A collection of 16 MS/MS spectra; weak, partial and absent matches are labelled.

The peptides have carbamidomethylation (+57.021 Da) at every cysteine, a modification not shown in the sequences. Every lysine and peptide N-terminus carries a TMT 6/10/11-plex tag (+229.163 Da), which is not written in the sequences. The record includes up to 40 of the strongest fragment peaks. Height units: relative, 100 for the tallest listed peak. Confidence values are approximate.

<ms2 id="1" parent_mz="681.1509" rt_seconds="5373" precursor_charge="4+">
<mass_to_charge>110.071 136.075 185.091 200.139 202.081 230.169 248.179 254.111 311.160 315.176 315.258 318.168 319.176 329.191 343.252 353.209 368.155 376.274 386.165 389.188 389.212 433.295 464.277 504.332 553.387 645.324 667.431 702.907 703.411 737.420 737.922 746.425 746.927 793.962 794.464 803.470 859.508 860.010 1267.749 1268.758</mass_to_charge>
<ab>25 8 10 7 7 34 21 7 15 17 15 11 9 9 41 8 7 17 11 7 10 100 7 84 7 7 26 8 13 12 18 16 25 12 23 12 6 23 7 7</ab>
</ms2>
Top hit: IPLNPYLNLHSLLPSSNLAGK with an M+2 precursor (confidence 95%)
Peak assignments:
y1: 376.274
y2: 433.295
y3: 504.332
b1: 343.252
b3: 553.387
b4: 667.431
b9: 1267.749
b10++: 702.907
b11++: 746.425
b13++: 859.508
b11-H2O++: 737.420
b12-H2O++: 793.962
a1: 315.258
PS internal: 185.091
SN internal: 202.081
PSSN internal: 386.165
imm(H): 110.071
imm(Y): 136.075
tag ion: 230.169
b10++ isotope: 703.411
b11-H2O++ isotope: 737.922
b11++ isotope: 746.927
b12-H2O++ isotope: 794.464
b13++ isotope: 860.010
b9 isotope: 1268.758

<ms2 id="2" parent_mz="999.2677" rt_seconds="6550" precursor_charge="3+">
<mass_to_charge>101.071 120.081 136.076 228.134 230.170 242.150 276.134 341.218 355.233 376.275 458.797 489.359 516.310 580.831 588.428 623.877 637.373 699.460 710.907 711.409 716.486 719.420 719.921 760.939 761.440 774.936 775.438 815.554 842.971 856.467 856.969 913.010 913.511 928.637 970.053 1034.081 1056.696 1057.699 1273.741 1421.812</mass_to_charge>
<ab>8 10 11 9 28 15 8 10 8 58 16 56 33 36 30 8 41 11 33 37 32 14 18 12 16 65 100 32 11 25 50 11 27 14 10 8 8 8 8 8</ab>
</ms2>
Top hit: KLTDDELFQYLLQLVQVLK with an M+2 precursor (confidence 98%)
Peak assignments:
y1: 376.275
y2: 489.359
y3: 588.428
y4: 716.486
y5: 815.554
y6: 928.637
y7: 1056.696
b4++: 458.797
b5++: 516.310
b6++: 580.831
b7: 1273.741
b7++: 637.373
b8++: 710.907
b9++: 774.936
b10++: 856.467
b11++: 913.010
y4-NH3: 699.460
VQ internal: 228.134
LQ internal: 242.150
FQ internal: 276.134
QLV internal: 341.218
LLQ internal: 355.233
imm(Q): 101.071
imm(F): 120.081
imm(Y): 136.076
tag ion: 230.170
b8++ isotope: 711.409
b9++ isotope: 775.438
b10++ isotope: 856.969
b11++ isotope: 913.511
y7 isotope: 1057.699

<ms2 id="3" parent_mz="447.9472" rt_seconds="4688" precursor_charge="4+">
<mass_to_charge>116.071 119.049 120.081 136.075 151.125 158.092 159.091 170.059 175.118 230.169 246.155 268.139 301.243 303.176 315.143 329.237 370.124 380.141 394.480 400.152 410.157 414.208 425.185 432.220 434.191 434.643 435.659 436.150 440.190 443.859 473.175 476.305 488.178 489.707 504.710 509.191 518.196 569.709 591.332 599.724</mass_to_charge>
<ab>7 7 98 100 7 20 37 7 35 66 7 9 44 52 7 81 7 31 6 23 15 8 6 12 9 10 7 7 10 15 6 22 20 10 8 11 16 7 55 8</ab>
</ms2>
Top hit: VFDYSEYWEGAR with a calcium ion in place of two protons (+37.947 Da); the site is not settled (confidence 90%)
Peak assignments:
y1: 175.118
y2: 246.155
y3: 303.176
y4: 432.220
y8++: 518.196
y9++: 599.724
b1: 329.237
b2: 476.305
b3: 591.332
y1-NH3: 158.092
y4-H2O: 414.208
y8-H2O++: 509.191
a1: 301.243
imm(F): 120.081
imm(Y): 136.075
imm(W): 159.091
tag ion: 230.169

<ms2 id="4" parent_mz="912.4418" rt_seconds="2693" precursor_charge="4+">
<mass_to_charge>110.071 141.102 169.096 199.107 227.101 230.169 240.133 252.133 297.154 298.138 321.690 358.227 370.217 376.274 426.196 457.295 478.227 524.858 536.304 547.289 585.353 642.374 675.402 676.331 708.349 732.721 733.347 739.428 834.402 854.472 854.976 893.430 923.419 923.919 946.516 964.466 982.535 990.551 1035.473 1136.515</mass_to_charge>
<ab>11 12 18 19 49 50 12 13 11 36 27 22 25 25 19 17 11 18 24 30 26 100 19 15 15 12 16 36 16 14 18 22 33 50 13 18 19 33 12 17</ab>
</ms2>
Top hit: TTDEGTSNN(deam)GENPAATM(ox)TEQGEDITTKK with an M+2 precursor (confidence 70%) or TTDEGTSNNGEN(deam)PAATM(ox)TEQGEDITTKK with an M+2 precursor (confidence 15%) or none of these (confidence 15%)
Peak assignments for the leading candidate:
y1: 376.274
y5++: 524.858
y8++: 675.402
y9++: 739.428
y10+++: 536.304
y11++: 854.472
b3: 547.289
b4: 676.331
b5: 733.347
b6: 834.402
b8: 1035.473
PAA internal: 240.133
tag ion: 230.169
y11++ isotope: 854.976

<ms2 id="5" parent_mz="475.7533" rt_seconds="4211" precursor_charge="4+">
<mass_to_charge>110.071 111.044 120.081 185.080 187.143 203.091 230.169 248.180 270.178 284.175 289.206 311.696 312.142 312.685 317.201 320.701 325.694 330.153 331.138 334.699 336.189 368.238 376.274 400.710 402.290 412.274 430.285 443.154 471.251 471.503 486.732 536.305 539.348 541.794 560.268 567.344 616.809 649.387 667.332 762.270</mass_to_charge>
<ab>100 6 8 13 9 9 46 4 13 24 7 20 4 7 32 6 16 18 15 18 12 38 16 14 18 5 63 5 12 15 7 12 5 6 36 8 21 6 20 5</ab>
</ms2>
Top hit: SLHTLFGDELCK with a sodium ion in place of a proton (+21.982 Da) (unlocalised) (confidence 90%)
Peak assignments:
y1: 376.274
y2: 536.305
y3: 649.387
y4++: 400.710
y6++: 486.732
y7++: 560.268
y8++: 616.809
y9++: 667.332
b1: 317.201
b2: 430.285
b3: 567.344
b3++: 284.175
b4++: 334.699
b2-H2O: 412.274
b4-H2O++: 325.694
b8-H2O++: 541.794
a1: 289.206
a2: 402.290
a3: 539.348
parent-H2O++++: 471.251
parent-NH3++++: 471.503
imm(H): 110.071
imm(F): 120.081
tag ion: 230.169

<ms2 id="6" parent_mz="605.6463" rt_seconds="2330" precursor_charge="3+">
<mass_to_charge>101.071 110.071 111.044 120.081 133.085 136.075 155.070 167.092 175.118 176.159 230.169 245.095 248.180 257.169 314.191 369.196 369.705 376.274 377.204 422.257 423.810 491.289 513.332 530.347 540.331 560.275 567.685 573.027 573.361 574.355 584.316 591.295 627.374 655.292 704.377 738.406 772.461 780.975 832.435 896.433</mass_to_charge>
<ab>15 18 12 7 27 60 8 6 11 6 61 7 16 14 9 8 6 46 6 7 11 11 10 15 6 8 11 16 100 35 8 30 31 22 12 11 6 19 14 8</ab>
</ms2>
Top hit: M(ox)YDLQYQGGHK with an M+1 precursor (confidence 99%)
Peak assignments:
y1: 376.274
y2: 513.332
y2++: 257.169
y4: 627.374
y4++: 314.191
b1: 377.204
b3: 655.292
b5: 896.433
y5-NH3: 738.406
y5-NH3++: 369.705
b3-CH4SO: 591.295
b4-CH4SO: 704.377
b5-CH4SO: 832.435
imm(Q): 101.071
imm(H): 110.071
imm(Y): 136.075
tag ion: 230.169

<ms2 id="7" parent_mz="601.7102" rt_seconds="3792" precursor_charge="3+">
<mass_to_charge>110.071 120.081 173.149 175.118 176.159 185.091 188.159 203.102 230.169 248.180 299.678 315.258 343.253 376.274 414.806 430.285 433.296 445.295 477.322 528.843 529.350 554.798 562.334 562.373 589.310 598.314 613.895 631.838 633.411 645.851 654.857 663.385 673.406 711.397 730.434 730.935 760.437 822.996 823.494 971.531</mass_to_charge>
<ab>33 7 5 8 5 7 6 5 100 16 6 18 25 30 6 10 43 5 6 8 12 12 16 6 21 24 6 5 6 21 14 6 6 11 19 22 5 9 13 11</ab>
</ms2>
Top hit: LPEKWQSVK with an M+1 precursor (confidence 40%) or none of these (confidence 60%)
Peak assignments:
y1: 376.274
y3: 562.373
y8++: 730.434
b1: 343.253
y4-NH3: 673.406
a1: 315.258
tag ion: 230.169
y8++ isotope: 730.935

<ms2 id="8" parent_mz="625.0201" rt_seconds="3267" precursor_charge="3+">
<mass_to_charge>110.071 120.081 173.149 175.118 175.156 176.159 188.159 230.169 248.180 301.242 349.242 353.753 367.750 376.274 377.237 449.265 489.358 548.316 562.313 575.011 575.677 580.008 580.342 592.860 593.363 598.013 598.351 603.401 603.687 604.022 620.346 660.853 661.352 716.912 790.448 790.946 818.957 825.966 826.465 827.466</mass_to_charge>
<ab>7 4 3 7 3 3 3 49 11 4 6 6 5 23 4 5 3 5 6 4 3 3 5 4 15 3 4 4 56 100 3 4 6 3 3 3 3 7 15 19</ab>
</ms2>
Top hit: FKM(diox)PEM(ox)NIK (confidence 40%) or none of these (confidence 60%)
Peak assignments:
y1: 376.274
y2: 489.358
y3: 603.401
b1: 377.237
b2++: 367.750
b3++: 449.265
b5++: 562.313
a1: 349.242
parent-CH4SO+++: 603.687
imm(F): 120.081
tag ion: 230.169
parent-CH4SO+++ isotope: 604.022

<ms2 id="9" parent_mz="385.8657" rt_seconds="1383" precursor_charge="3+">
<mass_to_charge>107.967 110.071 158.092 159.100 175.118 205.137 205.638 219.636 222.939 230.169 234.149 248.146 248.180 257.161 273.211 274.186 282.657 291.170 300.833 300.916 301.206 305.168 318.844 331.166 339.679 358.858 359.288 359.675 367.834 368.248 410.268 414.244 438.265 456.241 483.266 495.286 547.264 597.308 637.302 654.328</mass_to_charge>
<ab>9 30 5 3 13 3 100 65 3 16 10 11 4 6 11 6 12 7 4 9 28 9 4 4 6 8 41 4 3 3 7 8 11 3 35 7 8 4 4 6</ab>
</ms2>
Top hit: AHGNS(-h2o)GM(ox)VR (confidence 90%)
Mass error: -5.6 ppm
Peak assignments:
y1: 175.118
y2: 274.186
y5: 547.264
b1: 301.206
b2: 438.265
b2++: 219.636
b3: 495.286
b3++: 248.146
b4++: 305.168
b5++: 339.679
y1-NH3: 158.092
y2-NH3: 257.161
y4-CH4SO: 414.244
y5-CH4SO: 483.266
y6-CH4SO: 597.308
y7-CH4SO: 654.328
b5-NH3++: 331.166
a1: 273.211
a2: 410.268
imm(H): 110.071
tag ion: 230.169

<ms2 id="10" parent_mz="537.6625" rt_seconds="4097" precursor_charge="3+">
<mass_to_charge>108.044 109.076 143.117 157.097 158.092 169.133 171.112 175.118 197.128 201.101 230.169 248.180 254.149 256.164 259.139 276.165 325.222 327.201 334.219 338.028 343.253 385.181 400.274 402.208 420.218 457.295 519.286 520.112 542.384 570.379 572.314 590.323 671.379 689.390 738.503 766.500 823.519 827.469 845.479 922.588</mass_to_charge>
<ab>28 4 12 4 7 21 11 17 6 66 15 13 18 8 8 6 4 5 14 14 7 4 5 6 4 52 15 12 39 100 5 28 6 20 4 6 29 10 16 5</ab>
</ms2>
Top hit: LGGIPVGVIAVETR with an M+1 precursor (confidence 60%) or none of these (confidence 40%)
Peak assignments:
y1: 175.118
y2: 276.165
b1: 343.253
b2: 400.274
b3: 457.295
b4: 570.379
b6: 766.500
b7: 823.519
b8: 922.588
y1-NH3: 158.092
y2-NH3: 259.139
a4: 542.384
a6: 738.503
PVG internal: 254.149
VGV internal: 256.164
tag ion: 230.169

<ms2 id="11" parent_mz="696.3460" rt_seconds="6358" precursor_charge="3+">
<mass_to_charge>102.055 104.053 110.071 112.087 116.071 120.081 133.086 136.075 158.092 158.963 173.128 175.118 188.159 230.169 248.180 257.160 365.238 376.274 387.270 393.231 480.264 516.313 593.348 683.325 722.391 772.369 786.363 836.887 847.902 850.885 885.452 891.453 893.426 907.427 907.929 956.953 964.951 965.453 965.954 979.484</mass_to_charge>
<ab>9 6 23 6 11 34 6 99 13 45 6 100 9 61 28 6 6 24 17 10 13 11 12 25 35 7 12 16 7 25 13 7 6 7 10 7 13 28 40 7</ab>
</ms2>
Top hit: none found

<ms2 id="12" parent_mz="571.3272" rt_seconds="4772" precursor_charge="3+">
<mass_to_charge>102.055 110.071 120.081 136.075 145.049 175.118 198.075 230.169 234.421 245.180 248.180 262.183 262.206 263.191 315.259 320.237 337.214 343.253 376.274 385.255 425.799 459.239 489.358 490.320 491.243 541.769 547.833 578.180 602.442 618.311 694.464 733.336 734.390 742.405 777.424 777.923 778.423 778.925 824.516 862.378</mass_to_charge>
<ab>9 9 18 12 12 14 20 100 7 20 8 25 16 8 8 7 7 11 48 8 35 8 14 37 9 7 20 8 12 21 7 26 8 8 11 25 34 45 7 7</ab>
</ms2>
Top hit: not identified

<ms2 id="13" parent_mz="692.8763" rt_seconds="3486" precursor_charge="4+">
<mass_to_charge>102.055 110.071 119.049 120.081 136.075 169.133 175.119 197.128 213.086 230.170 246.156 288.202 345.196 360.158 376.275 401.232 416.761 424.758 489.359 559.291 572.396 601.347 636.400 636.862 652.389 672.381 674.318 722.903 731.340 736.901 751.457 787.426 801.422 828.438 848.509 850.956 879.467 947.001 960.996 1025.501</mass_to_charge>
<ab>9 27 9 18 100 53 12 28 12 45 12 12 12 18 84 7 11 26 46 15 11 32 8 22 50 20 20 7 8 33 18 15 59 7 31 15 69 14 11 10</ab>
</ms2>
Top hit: DVDDGLKAAEEVGYPVM(diox)IK (confidence 90%)
Mass error: -5.8 ppm
Peak assignments:
y1: 376.275
y2: 489.359
y3: 652.389
y4: 751.457
y5: 848.509
y5++: 424.758
b1: 345.196
b3: 559.291
b4: 674.318
b5: 731.340
b7++: 601.347
b8++: 636.862
b9++: 672.381
b10++: 736.901
b11++: 801.422
b12++: 850.956
b13++: 879.467
b14++: 960.996
PV-CO internal: 169.133
PV internal: 197.128
PVM(diox) internal: 360.158
imm(E): 102.055
imm(Y): 136.075
tag ion: 230.170

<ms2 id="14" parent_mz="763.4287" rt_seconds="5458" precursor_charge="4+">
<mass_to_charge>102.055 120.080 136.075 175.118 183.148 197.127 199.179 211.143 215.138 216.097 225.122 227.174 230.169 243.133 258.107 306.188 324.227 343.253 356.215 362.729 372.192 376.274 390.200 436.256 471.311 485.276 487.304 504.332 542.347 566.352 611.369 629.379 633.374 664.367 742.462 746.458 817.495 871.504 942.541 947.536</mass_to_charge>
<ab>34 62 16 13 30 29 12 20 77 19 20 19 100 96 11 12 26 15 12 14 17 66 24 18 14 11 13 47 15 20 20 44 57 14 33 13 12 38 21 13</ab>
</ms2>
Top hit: LQASIEASQELDKVFDAIEQK with an M+1 precursor (confidence 98%)
Peak assignments:
y1: 376.274
y2: 504.332
y3: 633.374
y4: 746.458
y5: 817.495
b1: 343.253
b2: 471.311
b3: 542.347
b4: 629.379
b5: 742.462
b6: 871.504
b7: 942.541
y2-NH3: 487.304
b4-H2O: 611.369
IE-CO internal: 215.138
SQ internal: 216.097
IE-H2O internal: 225.122
IE internal: 243.133
QE internal: 258.107
imm(E): 102.055
imm(F): 120.080
tag ion: 230.169

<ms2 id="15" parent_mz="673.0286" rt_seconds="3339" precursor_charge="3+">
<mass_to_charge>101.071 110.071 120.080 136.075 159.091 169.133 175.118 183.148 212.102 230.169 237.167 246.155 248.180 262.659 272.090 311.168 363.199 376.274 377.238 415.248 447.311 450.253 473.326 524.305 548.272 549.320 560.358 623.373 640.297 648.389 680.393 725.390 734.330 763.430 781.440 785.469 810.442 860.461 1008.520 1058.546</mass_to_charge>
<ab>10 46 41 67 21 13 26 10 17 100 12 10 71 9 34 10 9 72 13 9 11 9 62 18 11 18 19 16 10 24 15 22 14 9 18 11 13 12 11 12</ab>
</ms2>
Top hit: FFVGTYNVN(deam)GQSPK (confidence 85%) or none of these (confidence 15%)
Mass error: -4.1 ppm
Peak assignments:
y1: 376.274
y2: 473.326
y2++: 237.167
y3: 560.358
y6: 860.461
b1: 377.238
b2: 524.305
b3: 623.373
b4: 680.393
b5: 781.440
b7: 1058.546
b5-H2O: 763.430
imm(Q): 101.071
imm(F): 120.080
imm(Y): 136.075
tag ion: 230.169

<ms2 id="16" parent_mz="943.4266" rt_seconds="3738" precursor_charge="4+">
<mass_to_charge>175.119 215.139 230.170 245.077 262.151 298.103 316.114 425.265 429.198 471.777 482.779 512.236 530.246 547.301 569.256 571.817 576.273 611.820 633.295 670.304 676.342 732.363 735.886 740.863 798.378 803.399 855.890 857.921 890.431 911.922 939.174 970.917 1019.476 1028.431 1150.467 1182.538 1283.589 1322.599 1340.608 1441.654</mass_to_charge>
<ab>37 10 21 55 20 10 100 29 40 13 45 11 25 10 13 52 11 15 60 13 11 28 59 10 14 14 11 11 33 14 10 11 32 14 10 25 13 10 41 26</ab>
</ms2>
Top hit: FKDDEEEEDDDDDEN(deam)GVGDAELQEQLRR with an M+1 precursor (confidence 90%)
Peak assignments:
y1: 175.119
y7++: 471.777
y9++: 571.817
y13++: 735.886
y15++: 857.921
b3++: 425.265
b4++: 482.779
b5++: 547.301
b6++: 611.820
b7++: 676.342
b8++: 740.863
b9++: 798.378
b10++: 855.890
b12++: 970.917
b13++: 1028.431
b15++: 1150.467
DAE-H2O internal: 298.103
DAE internal: 316.114
DAEL internal: 429.198
tag ion: 230.170

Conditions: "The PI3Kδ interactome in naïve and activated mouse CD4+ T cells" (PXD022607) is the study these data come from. The sample is from Mus musculus. Affinity purification of biotin-tagged PI3K p110δ from primary mouse CD4+ T cells, compared with control purifications from BirA-only mice, identifies the p110δ interactome. Purifications from unstimulated and TCR-stimulated cells were compared, and the interactome of naïve CD4+ T cells was compared with that of IL-2-expanded T cell blasts. Three independent experiments were TMT10plex-labelled and pooled. The peptides result from digestion with trypsin. The peptide ions were fragmented by HCD; the mass spectrometer was Q Exactive Plus.